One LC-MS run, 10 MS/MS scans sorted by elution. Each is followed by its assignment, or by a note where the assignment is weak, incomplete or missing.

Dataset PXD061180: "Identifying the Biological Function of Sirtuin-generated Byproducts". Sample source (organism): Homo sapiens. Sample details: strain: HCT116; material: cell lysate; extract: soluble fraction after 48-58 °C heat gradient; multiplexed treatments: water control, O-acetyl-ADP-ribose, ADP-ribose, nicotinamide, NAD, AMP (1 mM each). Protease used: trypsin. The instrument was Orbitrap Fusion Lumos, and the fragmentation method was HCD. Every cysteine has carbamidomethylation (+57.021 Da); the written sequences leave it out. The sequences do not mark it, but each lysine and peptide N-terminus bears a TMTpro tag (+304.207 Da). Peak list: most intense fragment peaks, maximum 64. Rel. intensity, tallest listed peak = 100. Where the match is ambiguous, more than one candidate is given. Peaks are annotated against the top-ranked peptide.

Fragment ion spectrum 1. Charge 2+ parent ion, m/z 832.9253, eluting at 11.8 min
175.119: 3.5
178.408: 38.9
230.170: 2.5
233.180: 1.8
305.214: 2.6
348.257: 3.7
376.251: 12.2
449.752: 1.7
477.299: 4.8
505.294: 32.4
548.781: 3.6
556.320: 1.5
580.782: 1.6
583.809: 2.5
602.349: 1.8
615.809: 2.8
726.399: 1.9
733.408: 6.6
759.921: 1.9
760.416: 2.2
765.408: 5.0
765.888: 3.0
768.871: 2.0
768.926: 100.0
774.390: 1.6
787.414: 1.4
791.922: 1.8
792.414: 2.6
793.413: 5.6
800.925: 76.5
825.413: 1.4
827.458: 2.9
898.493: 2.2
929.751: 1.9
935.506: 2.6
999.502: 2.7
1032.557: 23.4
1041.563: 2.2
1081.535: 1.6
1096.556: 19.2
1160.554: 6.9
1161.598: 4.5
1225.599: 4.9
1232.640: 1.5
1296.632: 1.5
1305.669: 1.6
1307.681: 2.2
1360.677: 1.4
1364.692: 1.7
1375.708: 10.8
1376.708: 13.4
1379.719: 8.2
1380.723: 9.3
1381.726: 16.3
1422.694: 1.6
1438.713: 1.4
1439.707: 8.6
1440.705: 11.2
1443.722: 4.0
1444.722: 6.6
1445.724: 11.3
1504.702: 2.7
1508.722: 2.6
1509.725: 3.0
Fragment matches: 175.119 (y1) | 305.214 (tag ion) | 348.257 (a1) | 376.251 (b1) | 477.299 (a2) | 505.294 (b2) | 548.781 (y10-CH4SO²⁺) | 556.320 (y5-CH4SO) | 580.782 (y10²⁺) | 602.349 (b3) | 774.390 (y7-CH4SO) | 800.925 (precursor-CH4SO²⁺) | 827.458 (b5) | 898.493 (b6) | 999.502 (y9-CH4SO) | 1096.556 (y10-CH4SO) | 1160.554 (y10) | 1225.599 (y11-CH4SO)
Proposed sequence: AEPPQAM[+15.9949]NALM[+15.9949]R
How sure: good
Competing matches: -
Theoretical neutral mass: 1663.8347 Da | Precursor mass error: +0.8 ppm | Species: Homo sapiens

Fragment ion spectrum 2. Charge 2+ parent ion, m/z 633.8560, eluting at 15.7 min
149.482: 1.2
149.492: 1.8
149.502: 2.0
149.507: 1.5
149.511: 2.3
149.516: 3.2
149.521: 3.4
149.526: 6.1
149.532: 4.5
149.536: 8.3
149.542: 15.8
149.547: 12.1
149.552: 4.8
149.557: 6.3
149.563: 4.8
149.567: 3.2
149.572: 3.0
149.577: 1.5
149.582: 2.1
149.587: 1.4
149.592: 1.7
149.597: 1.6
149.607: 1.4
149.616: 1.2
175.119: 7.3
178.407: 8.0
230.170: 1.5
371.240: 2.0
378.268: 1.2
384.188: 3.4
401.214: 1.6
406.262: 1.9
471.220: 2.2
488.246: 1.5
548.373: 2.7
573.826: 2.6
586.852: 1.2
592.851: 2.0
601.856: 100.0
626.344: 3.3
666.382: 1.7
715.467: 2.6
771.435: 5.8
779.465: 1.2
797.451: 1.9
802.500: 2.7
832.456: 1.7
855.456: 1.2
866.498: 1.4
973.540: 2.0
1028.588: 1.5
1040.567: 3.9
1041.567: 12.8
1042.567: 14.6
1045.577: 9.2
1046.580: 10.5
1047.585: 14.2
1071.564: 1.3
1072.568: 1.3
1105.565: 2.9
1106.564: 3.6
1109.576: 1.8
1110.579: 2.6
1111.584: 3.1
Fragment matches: 175.119 (y1) | 378.268 (a1) | 384.188 (y3-NH3) | 401.214 (y3) | 406.262 (b1) | 471.220 (y4-NH3) | 488.246 (y4) | 601.856 (precursor-CH4SO²⁺) | 666.382 (b3) | 715.467 (b4-CH4SO) | 779.465 (b4) | 797.451 (y7-CH4SO) | 802.500 (b5-CH4SO) | 866.498 (b5) | 1028.588 (b7-CH4SO)
Proposed sequence: TM[+15.9949]IISPER
How sure: good
Competing matches: -
Theoretical neutral mass: 1265.6974 Da | Precursor mass error: +0.0 ppm | Species: Homo sapiens

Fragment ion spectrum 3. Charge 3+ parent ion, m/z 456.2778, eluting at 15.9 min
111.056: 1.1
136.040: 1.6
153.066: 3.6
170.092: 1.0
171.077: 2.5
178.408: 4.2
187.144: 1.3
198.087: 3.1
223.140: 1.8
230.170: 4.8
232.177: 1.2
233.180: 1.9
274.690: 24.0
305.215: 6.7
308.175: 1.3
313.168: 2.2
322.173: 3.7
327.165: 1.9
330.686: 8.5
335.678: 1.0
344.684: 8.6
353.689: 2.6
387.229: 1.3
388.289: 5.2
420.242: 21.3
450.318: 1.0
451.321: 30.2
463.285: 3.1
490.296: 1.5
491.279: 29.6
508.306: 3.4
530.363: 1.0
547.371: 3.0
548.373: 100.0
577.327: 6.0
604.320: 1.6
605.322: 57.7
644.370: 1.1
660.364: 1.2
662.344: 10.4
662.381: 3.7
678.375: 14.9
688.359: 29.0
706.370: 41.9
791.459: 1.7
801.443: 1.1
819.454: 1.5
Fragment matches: 274.690 (y2²⁺) | 305.215 (tag ion) | 420.242 (b1) | 451.321 (y1) | 463.285 (a2) | 491.279 (b2) | 530.363 (y2-H2O) | 548.373 (y2) | 577.327 (a3) | 605.322 (b3) | 678.375 (a4) | 688.359 (b4-H2O) | 706.370 (b4) | 791.459 (a5) | 801.443 (b5-H2O) | 819.454 (b5)
Proposed sequence: DANTLPK
How sure: firm
Competing matches: -
Theoretical neutral mass: 1365.8113 Da | Precursor mass error: +0.2 ppm | Species: Homo sapiens

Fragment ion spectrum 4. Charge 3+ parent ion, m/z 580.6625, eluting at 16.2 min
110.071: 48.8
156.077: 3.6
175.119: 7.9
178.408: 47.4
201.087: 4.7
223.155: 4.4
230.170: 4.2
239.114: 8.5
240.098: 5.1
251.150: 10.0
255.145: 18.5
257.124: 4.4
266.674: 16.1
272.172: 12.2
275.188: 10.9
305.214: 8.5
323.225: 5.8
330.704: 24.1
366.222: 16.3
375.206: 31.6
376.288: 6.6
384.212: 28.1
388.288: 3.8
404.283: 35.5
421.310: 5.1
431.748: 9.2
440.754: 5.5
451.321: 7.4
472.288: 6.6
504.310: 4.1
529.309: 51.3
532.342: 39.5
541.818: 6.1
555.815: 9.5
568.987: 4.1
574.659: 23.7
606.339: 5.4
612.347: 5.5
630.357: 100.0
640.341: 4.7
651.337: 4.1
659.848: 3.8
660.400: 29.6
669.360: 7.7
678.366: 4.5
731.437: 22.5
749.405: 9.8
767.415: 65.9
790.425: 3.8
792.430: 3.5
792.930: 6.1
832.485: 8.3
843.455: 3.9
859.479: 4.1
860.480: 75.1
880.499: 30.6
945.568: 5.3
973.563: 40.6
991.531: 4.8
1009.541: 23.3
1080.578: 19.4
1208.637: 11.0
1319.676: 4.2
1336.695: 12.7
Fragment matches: 110.071 (imm. H) | 175.119 (y1) | 201.087 (int. AE) | 223.155 (int. LH-CO) | 239.114 (int. HT) | 251.150 (int. LH) | 255.145 (y2-NH3) | 257.124 (int. QQ) | 272.172 (y2) | 305.214 (tag ion) | 375.206 (y7-H2O²⁺) | 376.288 (a1) | 384.212 (y7²⁺) | 404.283 (b1) | 431.748 (y8-H2O²⁺) | 440.754 (y8²⁺) | 472.288 (y4) | 529.309 (y5) | 532.342 (b2) | 555.815 (b7²⁺) | 574.659 (precursor-H2O³⁺) | 606.339 (b8²⁺) | 612.347 (y6-H2O) | 630.357 (y6) | 659.848 (y12-H2O²⁺) | 660.400 (b3) | 669.360 (b10-H2O²⁺) | 678.366 (b10²⁺) | 731.437 (b4) | 749.405 (y7-H2O) | 767.415 (y7) | 832.485 (a5) | 843.455 (b5-NH3) | 860.480 (b5) | 880.499 (y8) | 945.568 (a6) | 973.563 (b6) | 991.531 (y9-H2O) | 1009.541 (y9) | 1080.578 (y10) | 1208.637 (y11) | 1319.676 (y12-NH3) | 1336.695 (y12)
Proposed sequence: VQQAELHTGSLPR
How sure: firm
Competing matches: -
Theoretical neutral mass: 1738.9651 Da | Precursor mass error: +0.3 ppm | Species: Homo sapiens

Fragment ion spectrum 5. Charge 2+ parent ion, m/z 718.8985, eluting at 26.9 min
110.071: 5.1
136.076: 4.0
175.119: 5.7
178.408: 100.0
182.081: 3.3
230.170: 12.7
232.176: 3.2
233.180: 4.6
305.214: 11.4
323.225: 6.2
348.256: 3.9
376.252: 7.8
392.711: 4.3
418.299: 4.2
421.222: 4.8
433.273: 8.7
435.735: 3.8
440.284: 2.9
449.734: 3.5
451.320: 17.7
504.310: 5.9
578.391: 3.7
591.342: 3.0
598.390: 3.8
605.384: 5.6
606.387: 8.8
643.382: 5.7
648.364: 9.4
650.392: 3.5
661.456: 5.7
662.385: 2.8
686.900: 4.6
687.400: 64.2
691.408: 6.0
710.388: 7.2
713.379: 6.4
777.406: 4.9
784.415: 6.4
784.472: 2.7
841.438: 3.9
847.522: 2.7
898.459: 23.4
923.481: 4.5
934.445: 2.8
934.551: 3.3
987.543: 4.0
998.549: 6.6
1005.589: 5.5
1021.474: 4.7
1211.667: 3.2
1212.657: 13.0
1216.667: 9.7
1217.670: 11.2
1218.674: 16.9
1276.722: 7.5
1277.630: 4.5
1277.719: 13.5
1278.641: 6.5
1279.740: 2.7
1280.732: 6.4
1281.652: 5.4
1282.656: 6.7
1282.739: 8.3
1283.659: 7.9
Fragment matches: 305.214 (tag ion) | 348.256 (a1) | 376.252 (b1) | 451.320 (y1) | 598.390 (y2) | 686.900 (precursor-CH4SO²⁺) | 710.388 (precursor-NH3²⁺)
Proposed sequence: AMM[+15.9949]NAFK
How sure: tentative
Competing matches: AM[+15.9949]MNAFK (speculative)
Species: Homo sapiens

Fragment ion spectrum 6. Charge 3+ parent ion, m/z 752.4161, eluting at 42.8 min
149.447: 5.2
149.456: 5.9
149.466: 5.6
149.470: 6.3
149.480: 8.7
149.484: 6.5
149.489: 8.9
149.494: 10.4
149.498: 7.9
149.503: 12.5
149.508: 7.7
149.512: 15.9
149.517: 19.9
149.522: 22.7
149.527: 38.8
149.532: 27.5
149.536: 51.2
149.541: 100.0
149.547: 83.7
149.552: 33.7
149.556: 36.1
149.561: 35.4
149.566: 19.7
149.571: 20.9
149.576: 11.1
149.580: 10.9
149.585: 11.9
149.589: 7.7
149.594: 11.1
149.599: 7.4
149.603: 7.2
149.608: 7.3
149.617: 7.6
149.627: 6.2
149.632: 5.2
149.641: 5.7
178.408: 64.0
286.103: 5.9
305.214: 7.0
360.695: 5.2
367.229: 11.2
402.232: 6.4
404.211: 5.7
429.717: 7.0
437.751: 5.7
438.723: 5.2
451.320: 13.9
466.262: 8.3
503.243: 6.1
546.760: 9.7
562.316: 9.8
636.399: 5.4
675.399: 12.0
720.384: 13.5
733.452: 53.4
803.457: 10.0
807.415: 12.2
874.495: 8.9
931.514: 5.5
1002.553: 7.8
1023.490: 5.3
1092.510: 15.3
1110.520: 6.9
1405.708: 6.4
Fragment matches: 305.214 (tag ion) | 367.229 (y4²⁺) | 451.320 (y1) | 636.399 (y3) | 720.384 (b5) | 733.452 (y4) | 807.415 (b6) | 1023.490 (b8) | 1092.510 (b9-H2O) | 1110.520 (b9) | 1405.708 (b12-H2O)
Proposed sequence: ASEGASSESLLSVPGQK
How sure: good
Competing matches: -
Theoretical neutral mass: 2254.2302 Da | Precursor mass error: -1.6 ppm | Species: Homo sapiens

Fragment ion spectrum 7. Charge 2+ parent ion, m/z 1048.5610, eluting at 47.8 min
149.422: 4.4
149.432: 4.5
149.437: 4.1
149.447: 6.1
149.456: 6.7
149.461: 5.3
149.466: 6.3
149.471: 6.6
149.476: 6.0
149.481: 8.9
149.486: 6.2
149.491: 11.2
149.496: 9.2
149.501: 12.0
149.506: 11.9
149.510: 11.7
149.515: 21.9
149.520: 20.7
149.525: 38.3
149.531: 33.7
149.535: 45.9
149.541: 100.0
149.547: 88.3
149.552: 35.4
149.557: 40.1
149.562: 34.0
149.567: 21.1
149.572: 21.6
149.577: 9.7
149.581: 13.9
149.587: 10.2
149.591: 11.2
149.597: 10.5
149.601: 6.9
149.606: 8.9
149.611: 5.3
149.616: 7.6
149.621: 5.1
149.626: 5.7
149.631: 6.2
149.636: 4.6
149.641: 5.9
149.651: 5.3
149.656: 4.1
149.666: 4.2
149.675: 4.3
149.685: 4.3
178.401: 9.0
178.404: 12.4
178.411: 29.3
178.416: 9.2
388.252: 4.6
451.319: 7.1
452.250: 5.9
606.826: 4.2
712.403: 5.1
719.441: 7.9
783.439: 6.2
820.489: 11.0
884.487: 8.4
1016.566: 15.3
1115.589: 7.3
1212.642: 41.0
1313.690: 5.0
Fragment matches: 451.319 (y1) | 452.250 (b1) | 606.826 (y8²⁺) | 712.403 (b3) | 719.441 (b4-CH4SO) | 783.439 (b4) | 820.489 (b5-CH4SO) | 884.487 (b5) | 1016.566 (precursor-CH4SO²⁺) | 1115.589 (y7) | 1212.642 (y8) | 1313.690 (y9)
Proposed sequence: M[+15.9949]LFATPPSSTYEK
How sure: good
Competing matches: -
Theoretical neutral mass: 2095.1157 Da | Precursor mass error: -3.9 ppm | Species: Homo sapiens

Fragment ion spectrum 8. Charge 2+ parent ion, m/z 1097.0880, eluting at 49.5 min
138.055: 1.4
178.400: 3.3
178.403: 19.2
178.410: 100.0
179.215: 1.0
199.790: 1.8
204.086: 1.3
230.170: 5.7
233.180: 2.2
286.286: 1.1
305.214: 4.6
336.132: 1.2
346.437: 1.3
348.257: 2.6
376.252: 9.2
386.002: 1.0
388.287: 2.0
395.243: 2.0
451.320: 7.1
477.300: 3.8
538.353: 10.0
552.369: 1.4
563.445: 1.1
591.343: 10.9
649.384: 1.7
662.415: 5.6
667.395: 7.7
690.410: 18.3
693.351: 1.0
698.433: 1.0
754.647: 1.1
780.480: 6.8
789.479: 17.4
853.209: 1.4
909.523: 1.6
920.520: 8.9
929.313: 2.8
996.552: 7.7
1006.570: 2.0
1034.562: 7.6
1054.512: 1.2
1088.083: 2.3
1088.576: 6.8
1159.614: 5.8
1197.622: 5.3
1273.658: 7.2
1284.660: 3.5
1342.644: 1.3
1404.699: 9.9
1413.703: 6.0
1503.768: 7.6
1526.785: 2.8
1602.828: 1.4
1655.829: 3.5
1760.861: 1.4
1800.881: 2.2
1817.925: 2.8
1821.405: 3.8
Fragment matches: 305.214 (tag ion) | 348.257 (a1) | 376.252 (b1) | 451.320 (y1) | 477.300 (b2) | 538.353 (y2) | 591.343 (b3) | 649.384 (y3-H2O) | 662.415 (a4) | 667.395 (y3) | 690.410 (b4) | 780.480 (y4) | 789.479 (b5) | 909.523 (y5) | 920.520 (b6) | 996.552 (y6) | 1006.570 (a7) | 1034.562 (b7) | 1088.083 (precursor-H2O²⁺) | 1088.576 (precursor-NH3²⁺) | 1159.614 (y7) | 1197.622 (b8) | 1273.658 (y8) | 1284.660 (b9) | 1404.699 (y9) | 1413.703 (b10) | 1503.768 (y10) | 1526.785 (b11) | 1602.828 (y11) | 1655.829 (b12) | 1817.925 (y13)
Proposed sequence: ATNVVMNYSEIESK
How sure: firm
Competing matches: -
Theoretical neutral mass: 2192.1644 Da | Precursor mass error: -1.4 ppm | Species: Homo sapiens

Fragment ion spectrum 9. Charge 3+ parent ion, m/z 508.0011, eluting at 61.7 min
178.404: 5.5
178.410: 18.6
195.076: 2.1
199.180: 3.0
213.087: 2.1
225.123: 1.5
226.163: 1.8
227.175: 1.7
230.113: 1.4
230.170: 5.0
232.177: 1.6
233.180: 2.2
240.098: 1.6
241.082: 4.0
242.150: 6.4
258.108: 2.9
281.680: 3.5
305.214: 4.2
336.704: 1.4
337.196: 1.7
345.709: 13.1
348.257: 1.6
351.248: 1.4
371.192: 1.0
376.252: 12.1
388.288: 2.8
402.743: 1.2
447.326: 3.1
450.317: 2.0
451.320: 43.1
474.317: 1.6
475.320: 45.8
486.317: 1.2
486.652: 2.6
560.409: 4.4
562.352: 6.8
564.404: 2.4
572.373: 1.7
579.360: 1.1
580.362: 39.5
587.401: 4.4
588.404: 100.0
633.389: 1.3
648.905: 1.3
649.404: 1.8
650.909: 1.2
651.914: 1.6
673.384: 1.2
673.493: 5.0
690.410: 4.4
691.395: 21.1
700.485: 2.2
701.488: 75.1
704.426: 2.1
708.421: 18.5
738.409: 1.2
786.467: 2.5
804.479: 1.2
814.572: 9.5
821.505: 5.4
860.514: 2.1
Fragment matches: 199.180 (int. LL-CO) | 226.163 (y1²⁺) | 227.175 (int. LL) | 230.113 (int. QE-CO) | 240.098 (int. QE-H2O) | 242.150 (int. LQ) | 258.108 (int. QE) | 281.680 (y2-H2O²⁺) | 305.214 (tag ion) | 345.709 (y3-H2O²⁺) | 348.257 (a1) | 371.192 (int. LQE) | 376.252 (b1) | 402.743 (y4-NH3²⁺) | 447.326 (a2) | 451.320 (y1) | 475.320 (b2) | 560.409 (a3) | 562.352 (y2-H2O) | 580.362 (y2) | 588.404 (b3) | 673.493 (a4) | 690.410 (y3-H2O) | 691.395 (y3-NH3) | 701.488 (b4) | 708.421 (y3) | 804.479 (y4-NH3) | 814.572 (b5) | 821.505 (y4)
Proposed sequence: AVLLLQEK
How sure: firm
Competing matches: -
Theoretical neutral mass: 1520.9787 Da | Precursor mass error: +1.8 ppm | Species: Homo sapiens

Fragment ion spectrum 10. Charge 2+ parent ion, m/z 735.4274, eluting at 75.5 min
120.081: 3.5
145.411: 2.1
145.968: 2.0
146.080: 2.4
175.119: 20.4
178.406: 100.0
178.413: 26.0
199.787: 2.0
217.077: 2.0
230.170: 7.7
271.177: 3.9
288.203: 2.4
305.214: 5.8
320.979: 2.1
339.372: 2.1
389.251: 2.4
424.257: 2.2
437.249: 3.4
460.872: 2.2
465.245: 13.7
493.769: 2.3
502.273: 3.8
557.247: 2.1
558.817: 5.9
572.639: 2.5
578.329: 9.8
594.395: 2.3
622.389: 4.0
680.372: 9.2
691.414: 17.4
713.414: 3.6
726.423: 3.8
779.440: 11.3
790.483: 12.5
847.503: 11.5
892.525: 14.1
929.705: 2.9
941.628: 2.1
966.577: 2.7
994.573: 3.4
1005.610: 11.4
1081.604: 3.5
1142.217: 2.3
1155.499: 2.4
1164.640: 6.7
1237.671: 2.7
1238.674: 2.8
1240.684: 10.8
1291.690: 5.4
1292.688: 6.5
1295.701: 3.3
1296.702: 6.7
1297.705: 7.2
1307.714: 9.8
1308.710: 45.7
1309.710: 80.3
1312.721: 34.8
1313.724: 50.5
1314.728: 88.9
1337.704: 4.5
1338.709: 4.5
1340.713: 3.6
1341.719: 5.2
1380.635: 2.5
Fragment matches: 120.081 (imm. F) | 175.119 (y1) | 271.177 (y2-NH3) | 288.203 (y2) | 305.214 (tag ion) | 389.251 (y3) | 437.249 (a1) | 465.245 (b1) | 578.329 (b2) | 680.372 (y6) | 691.414 (b3) | 726.423 (precursor-H2O²⁺) | 779.440 (y7) | 790.483 (b4) | 847.503 (b5) | 892.525 (y8) | 966.577 (a6) | 994.573 (b6) | 1005.610 (y9) | 1081.604 (b7) | 1164.640 (b8-H2O)
Proposed sequence: CLLVGFSTLR
How sure: firm
Competing matches: -
Theoretical neutral mass: 1468.8397 Da | Precursor mass error: +0.4 ppm | Species: Homo sapiens